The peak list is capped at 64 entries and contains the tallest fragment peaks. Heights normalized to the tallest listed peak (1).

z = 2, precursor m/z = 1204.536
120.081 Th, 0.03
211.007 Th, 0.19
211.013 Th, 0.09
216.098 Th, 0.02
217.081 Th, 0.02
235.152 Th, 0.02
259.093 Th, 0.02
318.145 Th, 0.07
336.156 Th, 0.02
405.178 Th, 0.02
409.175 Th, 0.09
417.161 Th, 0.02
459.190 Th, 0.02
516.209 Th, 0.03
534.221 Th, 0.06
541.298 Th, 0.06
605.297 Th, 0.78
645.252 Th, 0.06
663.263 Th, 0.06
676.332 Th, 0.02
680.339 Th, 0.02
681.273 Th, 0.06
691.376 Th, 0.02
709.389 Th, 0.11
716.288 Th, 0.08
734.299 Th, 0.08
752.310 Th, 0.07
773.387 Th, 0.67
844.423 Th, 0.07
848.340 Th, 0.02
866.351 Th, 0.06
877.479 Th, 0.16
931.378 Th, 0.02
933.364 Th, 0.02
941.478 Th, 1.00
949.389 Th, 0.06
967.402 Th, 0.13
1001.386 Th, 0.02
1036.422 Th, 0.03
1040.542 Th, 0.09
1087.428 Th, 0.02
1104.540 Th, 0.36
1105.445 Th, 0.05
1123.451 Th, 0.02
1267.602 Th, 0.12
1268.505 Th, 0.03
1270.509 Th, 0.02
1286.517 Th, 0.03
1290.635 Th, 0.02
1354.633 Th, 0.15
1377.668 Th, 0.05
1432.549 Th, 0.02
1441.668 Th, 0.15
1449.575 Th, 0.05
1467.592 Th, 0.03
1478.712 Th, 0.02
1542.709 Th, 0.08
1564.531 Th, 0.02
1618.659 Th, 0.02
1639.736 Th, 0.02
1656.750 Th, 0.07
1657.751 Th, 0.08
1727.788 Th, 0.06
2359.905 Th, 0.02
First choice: STFSEEANTSSYYPAPAPVM[+15.9949]DK (confidence 0.99)
Chemical formula: C105H154N24O39S; Matched intensity: 88%; Protein: BEN domain-containing protein 5 (BEND5, Q7L4P6); Residues: 270-291; Protein's organism: Homo sapiens
Identified fragments: 409.18 = y3 +M[+15.9949]DK, 605.30 = y5 +PV, 676.33 = y6 +A, 773.39 = y7 +P, 844.42 = y8 +A, 941.48 = y9 +P, 1104.54 = y10 +Y, 1267.60 = y11 +Y, 1354.63 = y12 +S, 1441.67 = y13 +S, 1542.71 = y14 +T, 1656.75 = y15 +N, 1727.79 = y16 +A, 336.16 = b3 +STF, 681.27 = b6 +SEE, 752.31 = b7 +A, 866.35 = b8 +N, 967.40 = b9 +T, 1467.59 = b13, 541.30 = y5-CH4SO, 709.39 = y7-CH4SO, 877.48 = y9-CH4SO, 1040.54 = y10-CH4SO, 1290.64 = y12-CH4SO, 1377.67 = y13-CH4SO, 1478.71 = y14-CH4SO, 1639.74 = y15-NH3, 318.15 = b3-H2O, 405.18 = b4-H2O, 534.22 = b5-H2O, 663.26 = b6-H2O, 734.30 = b7-H2O, 848.34 = b8-H2O, 949.39 = b9-H2O, 1036.42 = b10-H2O, 1123.45 = b11-H2O, 1286.52 = b12-H2O, 1449.58 = b13-H2O, 1618.66 = b15-NH3, 216.10 = internal NT, 217.08 = internal SE, 259.09 = internal EE, 417.16 = internal SEEA, 459.19 = internal PVM[+15.9949]D, 120.08 = imm F, 1657.75 = y15 iso1

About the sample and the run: Sample organism: Homo sapiens. Experimental condition: strain: U2OS; material: cells; method: Q Exactive HF; fraction: F2. Cleaved with trypsin. Fragmentation type: HCD.